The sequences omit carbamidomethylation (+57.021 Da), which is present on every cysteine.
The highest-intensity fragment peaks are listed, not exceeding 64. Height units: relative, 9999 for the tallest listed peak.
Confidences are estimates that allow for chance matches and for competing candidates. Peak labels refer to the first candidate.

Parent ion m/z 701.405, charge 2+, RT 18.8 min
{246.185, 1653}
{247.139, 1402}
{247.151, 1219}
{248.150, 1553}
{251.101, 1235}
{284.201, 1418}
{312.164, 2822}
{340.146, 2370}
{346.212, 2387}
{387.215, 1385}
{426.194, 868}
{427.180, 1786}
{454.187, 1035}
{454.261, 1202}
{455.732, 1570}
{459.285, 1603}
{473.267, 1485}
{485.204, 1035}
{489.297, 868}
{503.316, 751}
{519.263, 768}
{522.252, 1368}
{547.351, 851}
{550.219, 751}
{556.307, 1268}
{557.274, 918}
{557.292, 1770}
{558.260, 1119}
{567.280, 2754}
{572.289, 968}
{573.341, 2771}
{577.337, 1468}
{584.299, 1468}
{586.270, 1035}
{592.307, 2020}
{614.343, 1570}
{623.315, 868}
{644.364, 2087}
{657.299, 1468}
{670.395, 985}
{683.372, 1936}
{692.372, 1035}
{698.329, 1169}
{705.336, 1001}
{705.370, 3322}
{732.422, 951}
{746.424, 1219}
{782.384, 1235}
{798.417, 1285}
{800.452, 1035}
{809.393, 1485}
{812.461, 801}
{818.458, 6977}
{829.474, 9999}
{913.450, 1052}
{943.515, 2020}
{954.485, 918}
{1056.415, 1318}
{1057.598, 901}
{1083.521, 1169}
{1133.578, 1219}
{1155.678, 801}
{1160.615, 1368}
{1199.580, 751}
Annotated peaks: y2 = 246.185 | b3 = 346.212 | y5 = 503.316 | b5-NH3 = 556.307 | b5 = 573.341 | internal-PTQSGL = 584.299 | y6-NH3 = 614.343 | b6 = 670.395 | y7 = 732.422 | y8-NH3 = 812.461 | y8 = 829.474 | y9 = 943.515 | y11 = 1155.678
Candidate sequences: {"FVVLNPTQSGLVK": "confident, 99%"}
Molecular formula: C65H108N16O18
Calculated mass: 1400.8028 Da
Intensity explained: 27%
Cleavages seen: 7 of 12
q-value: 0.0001
From protein: Sigma-like sequence protein 1, mitochondrial (SLS1, P42900)
Location: 37-49
Protein's organism: Saccharomyces cerevisiae
Neutral mass: 1400.795 Da

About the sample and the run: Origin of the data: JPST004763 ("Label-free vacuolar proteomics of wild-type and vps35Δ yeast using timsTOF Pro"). This one is from Saccharomyces cerevisiae. Vacuoles were isolated from wild-type and vps35 deletion Saccharomyces cerevisiae grown to stationary phase and analysed by label-free proteomics. The aim was to identify retromer cargoes that accumulate in vacuoles when the retromer subunit Vps35 is missing. The digesting enzyme was trypsin. The mass spectrometer used for acquisition was timsTOF Pro.